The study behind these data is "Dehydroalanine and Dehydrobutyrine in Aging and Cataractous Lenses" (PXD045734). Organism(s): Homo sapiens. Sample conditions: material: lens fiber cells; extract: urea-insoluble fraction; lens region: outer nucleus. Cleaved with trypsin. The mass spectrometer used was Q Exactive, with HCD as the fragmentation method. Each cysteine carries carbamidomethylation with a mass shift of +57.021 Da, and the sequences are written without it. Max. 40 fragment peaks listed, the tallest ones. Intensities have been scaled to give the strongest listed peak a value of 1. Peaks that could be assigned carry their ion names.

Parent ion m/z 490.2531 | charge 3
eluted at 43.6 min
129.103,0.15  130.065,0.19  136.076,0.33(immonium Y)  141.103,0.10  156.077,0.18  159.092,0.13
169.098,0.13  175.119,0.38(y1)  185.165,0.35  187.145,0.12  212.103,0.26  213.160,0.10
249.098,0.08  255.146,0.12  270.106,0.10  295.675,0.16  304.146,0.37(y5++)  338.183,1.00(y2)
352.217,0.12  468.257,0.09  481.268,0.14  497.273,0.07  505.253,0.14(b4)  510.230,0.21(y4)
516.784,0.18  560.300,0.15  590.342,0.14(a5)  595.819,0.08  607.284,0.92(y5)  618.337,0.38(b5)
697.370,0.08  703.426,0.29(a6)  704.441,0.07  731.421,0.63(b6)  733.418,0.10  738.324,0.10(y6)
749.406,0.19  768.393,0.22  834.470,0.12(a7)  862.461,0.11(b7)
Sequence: GRQYLLMPGDYR - 99%
Modifications: none
Chemical formula: C65H101N19O18S
Theoretical neutral mass: 1467.7293 Da
Explained intensity: 58%
From protein: Gamma-crystallin D (CRYGD, P07320)
Taxon: Homo sapiens
Neutral mass: 1467.737 Da
Stretches of unproven order: G1-Y4, G9-D10